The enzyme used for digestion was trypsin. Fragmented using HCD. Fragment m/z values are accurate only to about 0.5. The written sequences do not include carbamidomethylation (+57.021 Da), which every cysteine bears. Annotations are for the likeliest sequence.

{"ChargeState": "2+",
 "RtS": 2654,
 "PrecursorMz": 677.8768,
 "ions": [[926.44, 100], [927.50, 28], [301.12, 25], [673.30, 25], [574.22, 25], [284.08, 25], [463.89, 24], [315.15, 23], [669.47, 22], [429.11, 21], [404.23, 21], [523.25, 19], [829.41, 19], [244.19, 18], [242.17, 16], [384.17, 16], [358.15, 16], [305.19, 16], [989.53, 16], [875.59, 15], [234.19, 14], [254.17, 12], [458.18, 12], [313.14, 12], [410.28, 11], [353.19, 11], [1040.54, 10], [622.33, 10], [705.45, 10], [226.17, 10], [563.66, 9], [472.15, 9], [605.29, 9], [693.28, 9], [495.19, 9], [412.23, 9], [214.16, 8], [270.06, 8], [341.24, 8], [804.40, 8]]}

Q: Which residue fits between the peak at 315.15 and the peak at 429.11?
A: Taking the difference yields 113.96, in agreement with asparagine (N), residue mass 114.04.

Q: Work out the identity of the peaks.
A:
y2	234.19
y3	305.19
y4	404.23
y6	574.22
y7	673.30
y9	829.41
y10	926.44
y10++	463.89
y11	1040.54
b3	315.15
b4	429.11
b4-NH3	412.23
y10 isotope	927.50

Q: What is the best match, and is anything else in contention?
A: AGWNPGVVGIVASK, high, 99%